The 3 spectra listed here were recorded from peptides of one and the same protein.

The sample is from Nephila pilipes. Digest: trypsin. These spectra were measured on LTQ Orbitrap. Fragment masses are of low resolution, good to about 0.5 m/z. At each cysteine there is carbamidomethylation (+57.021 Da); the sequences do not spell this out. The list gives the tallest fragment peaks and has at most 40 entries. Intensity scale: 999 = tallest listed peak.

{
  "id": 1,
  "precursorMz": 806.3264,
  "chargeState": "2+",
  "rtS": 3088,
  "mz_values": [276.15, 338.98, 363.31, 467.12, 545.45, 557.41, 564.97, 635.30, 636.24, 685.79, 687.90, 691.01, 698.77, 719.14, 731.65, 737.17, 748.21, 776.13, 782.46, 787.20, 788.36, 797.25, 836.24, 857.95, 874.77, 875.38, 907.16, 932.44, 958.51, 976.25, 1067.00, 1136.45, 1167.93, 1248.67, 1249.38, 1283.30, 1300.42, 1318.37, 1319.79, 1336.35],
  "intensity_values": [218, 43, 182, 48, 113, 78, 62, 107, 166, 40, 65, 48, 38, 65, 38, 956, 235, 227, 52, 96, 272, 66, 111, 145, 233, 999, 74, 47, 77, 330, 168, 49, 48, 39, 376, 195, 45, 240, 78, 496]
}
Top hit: NVDDTCAVTCLSPC (firm, 99%)
Fragment matches: y2 276.15; y3 363.31; y5 636.24; y6-H2O 719.14; y6 737.17; a7 748.21; b7 776.13; prec-H2O++ 797.25; y7 836.24; b8 875.38; y8 907.16; b9 976.25; b10 1136.45; b11 1249.38; y11 1283.30; b12-H2O 1318.37; b12 1336.35

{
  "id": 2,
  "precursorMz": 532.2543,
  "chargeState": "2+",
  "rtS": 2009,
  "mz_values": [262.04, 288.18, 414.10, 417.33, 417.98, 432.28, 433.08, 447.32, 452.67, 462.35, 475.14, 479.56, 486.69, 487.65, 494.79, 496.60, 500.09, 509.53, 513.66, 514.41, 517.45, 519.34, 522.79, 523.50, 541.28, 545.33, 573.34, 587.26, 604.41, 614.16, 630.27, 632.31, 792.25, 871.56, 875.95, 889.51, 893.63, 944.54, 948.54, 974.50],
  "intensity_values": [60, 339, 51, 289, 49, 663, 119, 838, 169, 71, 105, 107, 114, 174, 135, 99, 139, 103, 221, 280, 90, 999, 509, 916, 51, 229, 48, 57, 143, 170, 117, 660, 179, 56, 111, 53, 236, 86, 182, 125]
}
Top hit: AVTCLSPCR (firm, 99%)
Fragment matches: y3 or b4 432.28; y7++ 447.32; y4 519.34; prec-H2O++ 523.50; b5 545.33; a6 604.41; y5 632.31; y6 792.25; b8-H2O 871.56; b8 889.51; y7 893.63; y8-H2O 974.50

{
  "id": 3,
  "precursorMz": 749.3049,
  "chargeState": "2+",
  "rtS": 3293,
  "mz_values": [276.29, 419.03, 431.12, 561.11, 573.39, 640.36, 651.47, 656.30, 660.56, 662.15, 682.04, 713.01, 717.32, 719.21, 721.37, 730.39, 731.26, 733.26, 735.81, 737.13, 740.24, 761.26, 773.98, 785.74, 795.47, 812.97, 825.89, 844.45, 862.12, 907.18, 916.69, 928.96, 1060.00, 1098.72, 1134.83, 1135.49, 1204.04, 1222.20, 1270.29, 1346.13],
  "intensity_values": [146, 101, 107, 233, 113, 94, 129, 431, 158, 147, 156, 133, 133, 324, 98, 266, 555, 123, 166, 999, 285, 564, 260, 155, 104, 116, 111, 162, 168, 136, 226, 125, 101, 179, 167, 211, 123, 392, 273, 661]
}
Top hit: TDDVCAVTCLSPC (firm, 99%)
Fragment matches: b4 431.12; b6 662.15; y6 737.13; prec-H2O++ 740.24; b7 761.26; b8 862.12; y8 907.18; b10 1135.49; b11 1222.20

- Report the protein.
  Spider venom protein (NPIL_275751, A0A8X6U5C5).

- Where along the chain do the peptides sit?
  TDDVCAVTCLSPC (245-257), NVDDTCAVTCLSPC (480-493), AVTCLSPCR (560-568).

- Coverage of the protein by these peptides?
  36 of its 696 residues (5%).